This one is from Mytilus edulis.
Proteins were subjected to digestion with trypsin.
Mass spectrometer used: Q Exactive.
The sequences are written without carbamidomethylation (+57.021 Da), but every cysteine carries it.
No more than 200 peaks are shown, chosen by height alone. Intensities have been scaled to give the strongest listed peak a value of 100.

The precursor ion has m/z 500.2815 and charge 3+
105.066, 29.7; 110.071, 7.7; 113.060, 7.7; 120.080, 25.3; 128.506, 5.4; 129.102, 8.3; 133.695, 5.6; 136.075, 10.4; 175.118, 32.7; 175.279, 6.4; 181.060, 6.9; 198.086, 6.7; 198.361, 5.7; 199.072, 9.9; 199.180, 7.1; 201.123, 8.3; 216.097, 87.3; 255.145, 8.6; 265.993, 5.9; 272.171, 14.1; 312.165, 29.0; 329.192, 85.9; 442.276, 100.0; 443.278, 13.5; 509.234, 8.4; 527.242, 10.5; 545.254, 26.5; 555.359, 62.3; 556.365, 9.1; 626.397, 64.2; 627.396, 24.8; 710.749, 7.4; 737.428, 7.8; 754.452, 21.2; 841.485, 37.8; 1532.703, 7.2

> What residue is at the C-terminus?
Arginine, written R.

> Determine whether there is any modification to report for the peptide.
The answer is no.

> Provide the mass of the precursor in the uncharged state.
A neutral mass of 1497.823 Da follows from (m/z − 1.00728) × 3.

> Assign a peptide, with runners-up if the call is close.
SQITDISQALLGPR 99%

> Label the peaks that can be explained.
175.118 is y1, 198.086 is b2-H2O, 199.072 is b2-NH3, 201.123 is int. IS, 216.097 is b2, 255.145 is y2-NH3, 272.171 is y2, 312.165 is y3-NH3, 329.192 is y3, 442.276 is y4, 443.278 is y4 iso1, 527.242 is b5-H2O, 545.254 is b5, 555.359 is y5, 556.365 is y5 iso1, 626.397 is y6, 627.396 is y6 iso1, 737.428 is y7-NH3, 754.452 is y7, 841.485 is y8